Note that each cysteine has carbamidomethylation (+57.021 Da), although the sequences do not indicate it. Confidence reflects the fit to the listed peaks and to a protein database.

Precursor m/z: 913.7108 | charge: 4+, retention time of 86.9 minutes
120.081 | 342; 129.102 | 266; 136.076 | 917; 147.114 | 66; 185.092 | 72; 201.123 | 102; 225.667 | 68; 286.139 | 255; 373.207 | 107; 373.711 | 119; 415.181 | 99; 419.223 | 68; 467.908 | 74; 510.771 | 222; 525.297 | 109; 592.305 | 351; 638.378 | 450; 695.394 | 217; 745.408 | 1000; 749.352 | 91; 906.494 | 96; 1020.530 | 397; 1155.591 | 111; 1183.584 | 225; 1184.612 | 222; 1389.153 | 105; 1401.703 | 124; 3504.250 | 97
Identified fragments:
147.114  y1 +K
745.408  y7
373.207  y7++
1401.703  y13
525.297  b4
638.378  b5 +L
695.394  b6 +G
906.494  b8 +PN
1020.530  b9 +N
510.771  b9++
1183.584  b10 +Y
592.305  b10++
129.102  y1-H2O
201.123  y2-NH3
1389.153  b24-NH3++
185.092  PS internal
286.139  PST internal
415.181  PSTE internal
120.081  immonium F
136.076  immonium Y
Candidates: {"[Delta:H(2)C(2)]-RGWVLGPNNYYSFASQQQKPEDTTIPSTELAK": 0.30, "something else": 0.70}
Precursor neutral mass: 3650.814 Da

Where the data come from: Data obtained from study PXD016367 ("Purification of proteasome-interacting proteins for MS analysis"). The biological source of the sample is Homo sapiens. Sample conditions: strain: HCT116; material: cells; genotype: PSMD6-EGFP-3xFLAG knock-in (homozygous); treatment: formaldehyde cross-linking 0.2%; extract: anti-FLAG pull-down, FLAG peptide elution. Enzyme used for proteolysis: trypsin. Fragmentation was carried out by HCD, with Q Exactive as the instrument.